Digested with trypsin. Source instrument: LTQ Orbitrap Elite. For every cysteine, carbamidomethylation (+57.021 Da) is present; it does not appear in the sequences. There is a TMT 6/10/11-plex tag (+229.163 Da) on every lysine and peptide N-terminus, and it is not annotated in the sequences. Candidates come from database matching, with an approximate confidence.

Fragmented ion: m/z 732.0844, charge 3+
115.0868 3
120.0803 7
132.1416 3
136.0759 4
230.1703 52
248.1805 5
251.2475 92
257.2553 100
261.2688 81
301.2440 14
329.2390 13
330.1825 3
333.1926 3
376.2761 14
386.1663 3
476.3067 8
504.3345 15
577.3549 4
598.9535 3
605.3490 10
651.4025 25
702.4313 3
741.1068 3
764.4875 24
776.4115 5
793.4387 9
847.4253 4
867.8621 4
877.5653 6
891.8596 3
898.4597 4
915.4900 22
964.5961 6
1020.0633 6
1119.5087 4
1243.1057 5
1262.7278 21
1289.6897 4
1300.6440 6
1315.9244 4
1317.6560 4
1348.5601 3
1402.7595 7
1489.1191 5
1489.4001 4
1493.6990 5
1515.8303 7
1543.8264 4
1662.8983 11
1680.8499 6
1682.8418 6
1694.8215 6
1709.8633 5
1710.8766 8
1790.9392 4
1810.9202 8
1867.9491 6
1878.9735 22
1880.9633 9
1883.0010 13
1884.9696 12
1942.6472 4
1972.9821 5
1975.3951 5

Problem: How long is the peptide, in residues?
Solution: Its length is 15 residues.

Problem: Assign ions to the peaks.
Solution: 230.1703 [tag ion] | 651.4025 [y(3)] | 764.4875 [y(4)] | 915.4900 [b(6)-NH3] | 1262.7278 [y(9)] | 504.3345 [y(2)] | 376.2761 [y(1)] | 301.2440 [a(1)] | 329.2390 [b(1)] | 605.3490 [b(3)] | 476.3067 [b(2)] | 120.0803 [immonium F] | 1515.8303 [y(11)-NH3] | 964.5961 [y(6)] | 1300.6440 [b(10)-NH3] | 877.5653 [y(5)] | 776.4115 [b(5)] | 577.3549 [a(3)] | 1317.6560 [b(10)] | 1543.8264 [b(12)] | 386.1663 [int(PSNS)]

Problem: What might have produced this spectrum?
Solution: VFEGNRPSNSILFQK
Confidence: secure, 99%

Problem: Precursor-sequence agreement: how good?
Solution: Since the calculated m/z is 732.0843, the error works out to +0.1 ppm.